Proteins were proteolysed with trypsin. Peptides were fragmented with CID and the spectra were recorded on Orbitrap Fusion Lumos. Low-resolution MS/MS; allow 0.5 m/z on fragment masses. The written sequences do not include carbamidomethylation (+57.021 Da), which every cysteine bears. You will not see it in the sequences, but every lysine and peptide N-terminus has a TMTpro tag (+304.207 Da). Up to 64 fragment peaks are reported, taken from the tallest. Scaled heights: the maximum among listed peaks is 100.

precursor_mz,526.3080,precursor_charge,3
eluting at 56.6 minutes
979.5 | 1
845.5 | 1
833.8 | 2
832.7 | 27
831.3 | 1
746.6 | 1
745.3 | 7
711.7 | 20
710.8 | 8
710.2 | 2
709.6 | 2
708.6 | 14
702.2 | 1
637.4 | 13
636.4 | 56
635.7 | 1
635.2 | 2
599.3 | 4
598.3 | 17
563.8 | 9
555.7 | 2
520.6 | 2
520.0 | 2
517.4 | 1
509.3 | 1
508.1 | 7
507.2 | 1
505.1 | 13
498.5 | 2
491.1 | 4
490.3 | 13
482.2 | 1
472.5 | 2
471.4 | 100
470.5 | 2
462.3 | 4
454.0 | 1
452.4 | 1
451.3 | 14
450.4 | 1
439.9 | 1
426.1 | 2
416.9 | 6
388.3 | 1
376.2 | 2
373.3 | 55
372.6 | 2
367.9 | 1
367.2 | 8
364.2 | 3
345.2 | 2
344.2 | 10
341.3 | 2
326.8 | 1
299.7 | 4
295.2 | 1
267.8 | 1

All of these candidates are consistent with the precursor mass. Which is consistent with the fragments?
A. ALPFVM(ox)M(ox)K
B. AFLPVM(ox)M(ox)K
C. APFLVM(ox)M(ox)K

The answer is B. b and y ions that find a matching peak: 8 for A, 10 for B and 8 for C.

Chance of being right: 0.99
Explained peaks: 299.7 -> y2++; 367.2 -> b4++; 373.3 -> y3++; 376.2 -> b1; 416.9 -> b5++; 451.3 -> y1; 452.4 -> y1 13C; 462.3 -> y5-H2O++; 471.4 -> y5++; 490.3 -> b6++; 520.6 -> precursor-H2O+++; 563.8 -> b7++; 598.3 -> y2; 599.3 -> y2 13C; 636.4 -> b3; 637.4 -> b3 13C; 745.3 -> y3